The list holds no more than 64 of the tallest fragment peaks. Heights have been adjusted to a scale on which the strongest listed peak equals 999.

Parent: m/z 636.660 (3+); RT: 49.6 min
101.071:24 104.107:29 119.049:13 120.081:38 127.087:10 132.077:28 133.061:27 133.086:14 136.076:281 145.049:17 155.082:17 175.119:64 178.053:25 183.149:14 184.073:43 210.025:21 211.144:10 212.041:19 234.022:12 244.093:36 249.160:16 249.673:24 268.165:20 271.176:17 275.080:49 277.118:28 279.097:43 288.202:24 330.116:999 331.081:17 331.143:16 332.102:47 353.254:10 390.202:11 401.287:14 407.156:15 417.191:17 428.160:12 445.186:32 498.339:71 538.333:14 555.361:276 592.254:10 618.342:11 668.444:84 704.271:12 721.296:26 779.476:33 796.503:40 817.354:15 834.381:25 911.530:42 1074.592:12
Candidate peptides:
1) NC(+57.02)GLFELYDQLGPIIR 0.99
Mods: carbamidomethylation on C2
Matched intensity: 54%
Bonds covered: 14 of 15
Precursor neutral mass: 1906.958 Da
Fragment annotation:
101.071 24 immonium Q
104.107 29 n/a
119.049 13 n/a
120.081 38 immonium F
127.087 10 GP-CO internal
132.077 28 n/a
133.061 27 n/a
133.086 14 n/a
136.076 281 immonium Y
145.049 17 n/a
155.082 17 GP internal
175.119 64 y1
178.053 25 n/a
183.149 14 PI-CO internal
184.073 43 n/a
210.025 21 n/a
211.144 10 PI internal
212.041 19 n/a
234.022 12 n/a
244.093 36 DQ internal
249.160 16 n/a
249.673 24 y4²⁺
268.165 20 LGP internal
271.176 17 y2-NH3
275.080 49 b2
277.118 28 FE internal
279.097 43 YD internal
288.202 24 y2
330.116 999 n/a
331.081 17 n/a
331.143 16 C(+57.02)GL internal
332.102 47 b3
353.254 10 n/a
390.202 11 LFE internal
401.287 14 y3
407.156 15 YDQ internal
417.191 17 a4
428.160 12 b4-NH3
445.186 32 b4
498.339 71 y4
538.333 14 y5-NH3
555.361 276 y5
592.254 10 b5
618.342 11 n/a
668.444 84 y6
704.271 12 b6-NH3
721.296 26 b6
779.476 33 y7-NH3
796.503 40 y7
817.354 15 b7-NH3
834.381 25 b7
911.530 42 y8
1074.592 12 y9

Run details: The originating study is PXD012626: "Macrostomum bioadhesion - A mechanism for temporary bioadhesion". Organism: Macrostomum lignano. The peptides result from digestion with trypsin. Mass spectrometer: Q Exactive. Fragmentation method: HCD.